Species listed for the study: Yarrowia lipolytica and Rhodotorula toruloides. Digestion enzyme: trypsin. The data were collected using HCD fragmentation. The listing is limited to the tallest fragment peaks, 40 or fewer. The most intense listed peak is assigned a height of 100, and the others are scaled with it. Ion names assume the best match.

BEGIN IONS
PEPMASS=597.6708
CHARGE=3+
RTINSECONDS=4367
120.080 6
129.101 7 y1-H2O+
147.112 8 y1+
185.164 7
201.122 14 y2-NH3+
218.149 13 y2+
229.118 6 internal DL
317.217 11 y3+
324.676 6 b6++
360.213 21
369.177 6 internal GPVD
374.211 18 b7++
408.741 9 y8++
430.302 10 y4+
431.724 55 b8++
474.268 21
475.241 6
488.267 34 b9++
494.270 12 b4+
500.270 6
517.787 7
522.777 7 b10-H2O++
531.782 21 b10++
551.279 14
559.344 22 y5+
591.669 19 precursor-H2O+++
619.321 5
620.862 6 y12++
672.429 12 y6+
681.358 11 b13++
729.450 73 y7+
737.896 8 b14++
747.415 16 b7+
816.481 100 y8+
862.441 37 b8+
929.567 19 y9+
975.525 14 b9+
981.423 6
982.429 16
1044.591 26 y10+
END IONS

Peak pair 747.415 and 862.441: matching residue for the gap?
The gap amounts to 115.026; the matching residue is aspartate (D) at residue mass 115.027.

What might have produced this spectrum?
DKHLGPVDLSGLEIVAK (99%)